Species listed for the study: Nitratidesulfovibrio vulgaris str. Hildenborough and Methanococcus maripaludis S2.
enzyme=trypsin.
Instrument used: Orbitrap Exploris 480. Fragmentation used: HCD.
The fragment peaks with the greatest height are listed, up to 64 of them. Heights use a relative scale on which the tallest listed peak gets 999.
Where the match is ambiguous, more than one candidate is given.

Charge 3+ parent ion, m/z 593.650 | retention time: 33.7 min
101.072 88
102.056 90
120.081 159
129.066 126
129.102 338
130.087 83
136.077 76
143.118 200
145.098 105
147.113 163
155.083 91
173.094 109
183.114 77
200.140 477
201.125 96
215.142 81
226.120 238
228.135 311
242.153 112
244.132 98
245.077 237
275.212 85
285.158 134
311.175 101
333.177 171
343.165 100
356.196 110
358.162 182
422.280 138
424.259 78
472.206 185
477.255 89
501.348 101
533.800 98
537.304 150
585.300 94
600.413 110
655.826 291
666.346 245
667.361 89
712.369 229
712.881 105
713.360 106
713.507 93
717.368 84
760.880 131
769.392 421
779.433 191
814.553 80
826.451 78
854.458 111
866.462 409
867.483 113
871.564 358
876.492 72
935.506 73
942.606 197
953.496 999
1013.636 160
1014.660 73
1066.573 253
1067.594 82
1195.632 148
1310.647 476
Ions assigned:
147.113,y1 +K
275.212,y2 +K
422.280,y3 +F
537.304,y4 +D
666.346,y5 +E
779.433,y6 +L
866.462,y7 +S
953.496,y8 +S
477.255,y8++
1066.573,y9 +I
533.800,y9++
1195.632,y10 +E
1310.647,y11 +D
655.826,y11++
712.369,y12++ +I
769.392,y13++ +N
854.458,y15++ +GI
129.066,b2 +AG
242.153,b3 +I
356.196,b4 +N
713.360,b7 +IDE
129.102,y1-H2O
130.087,y1-NH3
760.880,y13-NH3++
101.072,a2
183.114,int. IS-H2O
200.140,int. IN-CO
201.125,int. IS
228.135,int. IN
245.077,int. DE
285.158,int. GIN
343.165,int. NID
358.162,int. IDE
472.206,int. NIDE
102.056,Imm-E
120.081,Imm-F
Top candidate: AGINIDEISSLEDFKK - 0.99
PTMs: none; Formula: C78H127N19O28; Share of listed intensity explained: 70%; Bonds covered: 15 of 15; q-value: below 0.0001; Source protein: Coenzyme F390 synthetase (MMP0314, Q6M0F7); Organism: Methanococcus maripaludis